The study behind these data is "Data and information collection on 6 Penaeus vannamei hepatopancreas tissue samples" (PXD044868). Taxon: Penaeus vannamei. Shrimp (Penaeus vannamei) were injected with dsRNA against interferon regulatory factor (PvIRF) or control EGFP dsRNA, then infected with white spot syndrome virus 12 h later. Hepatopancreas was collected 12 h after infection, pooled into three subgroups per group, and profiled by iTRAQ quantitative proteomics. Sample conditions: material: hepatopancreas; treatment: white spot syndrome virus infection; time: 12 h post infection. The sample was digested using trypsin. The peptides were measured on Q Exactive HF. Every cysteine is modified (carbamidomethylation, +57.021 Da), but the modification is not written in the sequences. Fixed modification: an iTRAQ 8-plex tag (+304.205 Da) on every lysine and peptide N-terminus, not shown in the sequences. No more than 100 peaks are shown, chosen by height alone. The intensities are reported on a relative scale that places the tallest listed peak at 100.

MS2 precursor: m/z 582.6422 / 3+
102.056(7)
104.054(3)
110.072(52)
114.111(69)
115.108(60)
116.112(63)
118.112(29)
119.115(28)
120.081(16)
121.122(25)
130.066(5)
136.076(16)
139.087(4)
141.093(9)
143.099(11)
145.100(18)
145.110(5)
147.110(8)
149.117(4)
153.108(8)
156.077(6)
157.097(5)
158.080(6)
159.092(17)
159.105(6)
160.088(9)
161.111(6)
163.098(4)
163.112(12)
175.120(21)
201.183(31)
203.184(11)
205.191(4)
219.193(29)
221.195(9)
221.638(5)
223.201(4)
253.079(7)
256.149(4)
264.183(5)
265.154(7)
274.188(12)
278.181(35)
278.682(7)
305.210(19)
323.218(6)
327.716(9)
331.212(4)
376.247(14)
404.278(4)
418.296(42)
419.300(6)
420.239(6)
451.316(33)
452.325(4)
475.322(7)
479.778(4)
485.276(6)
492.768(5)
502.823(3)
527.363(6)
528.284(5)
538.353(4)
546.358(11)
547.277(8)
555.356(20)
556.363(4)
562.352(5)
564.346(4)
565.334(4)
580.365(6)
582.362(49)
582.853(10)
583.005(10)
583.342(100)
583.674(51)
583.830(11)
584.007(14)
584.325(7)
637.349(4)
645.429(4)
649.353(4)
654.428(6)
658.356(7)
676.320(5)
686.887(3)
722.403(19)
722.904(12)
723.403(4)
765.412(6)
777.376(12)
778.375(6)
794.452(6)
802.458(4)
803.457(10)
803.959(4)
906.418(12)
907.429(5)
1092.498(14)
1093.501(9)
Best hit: LHVWETESGEVR
Probability correct: 0.99
Competing matches: n/a
Theoretical neutral mass: 1744.9051 Da
Error: -0.2 ppm
Matched intensity: 44%
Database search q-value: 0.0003
Source protein: Proteasomal ATPase-associated factor 1 (C7M84_011558, A0A3R7NYC7)
Order not shown by the fragments: S8-E10
Identified fragments: 102.056: imm. E, 110.072: imm. H, 114.111: reporter ion, 115.108: reporter ion, 116.112: reporter ion, 118.112: reporter ion, 119.115: reporter ion, 121.122: reporter ion, 159.092: imm. W, 175.120: y1, 274.188: y2, 278.181: b2(2+), 278.682: b2(2+)+i, 327.716: b3(2+), 418.296: b1, 419.300: b1+i, 485.276: b5(2+), 527.363: a2, 547.277: y5, 555.356: b2, 556.363: b2+i, 654.428: b3, 676.320: y6, 777.376: y7, 778.375: y7+i, 906.418: y8, 907.429: y8+i, 1092.498: y9, 1093.501: y9+i